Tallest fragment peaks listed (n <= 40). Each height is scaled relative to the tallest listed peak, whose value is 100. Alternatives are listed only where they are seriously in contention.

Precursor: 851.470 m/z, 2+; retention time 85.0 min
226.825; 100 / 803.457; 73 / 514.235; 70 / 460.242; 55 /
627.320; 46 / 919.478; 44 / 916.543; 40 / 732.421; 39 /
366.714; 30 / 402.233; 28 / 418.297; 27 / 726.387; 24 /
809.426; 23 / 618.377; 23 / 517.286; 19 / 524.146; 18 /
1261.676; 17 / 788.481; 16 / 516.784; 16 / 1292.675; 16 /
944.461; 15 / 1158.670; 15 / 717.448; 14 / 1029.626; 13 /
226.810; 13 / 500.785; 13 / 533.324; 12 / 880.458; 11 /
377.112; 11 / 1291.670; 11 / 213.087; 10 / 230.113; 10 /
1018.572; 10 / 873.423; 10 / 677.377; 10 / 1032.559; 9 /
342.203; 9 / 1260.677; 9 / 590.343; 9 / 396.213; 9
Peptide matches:
1. (tmtpro)-IN(deam)GSNQILDVINP	0.90
Modifications: a TMTpro tag on the N-terminus and deamidation on N2 | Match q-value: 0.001 | Organism: Bdellovibrio bacteriovorus | Observed mass: 1700.925 Da
Fragment assignments:
919.478,b6
418.297,b1
533.324,b2
213.087,y2-NH3
230.113,y2
677.377,b4
1032.559,b7
1260.677,b9
590.343,b3

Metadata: Proteolytic enzyme: trypsin. The instrument used was Orbitrap Fusion Lumos.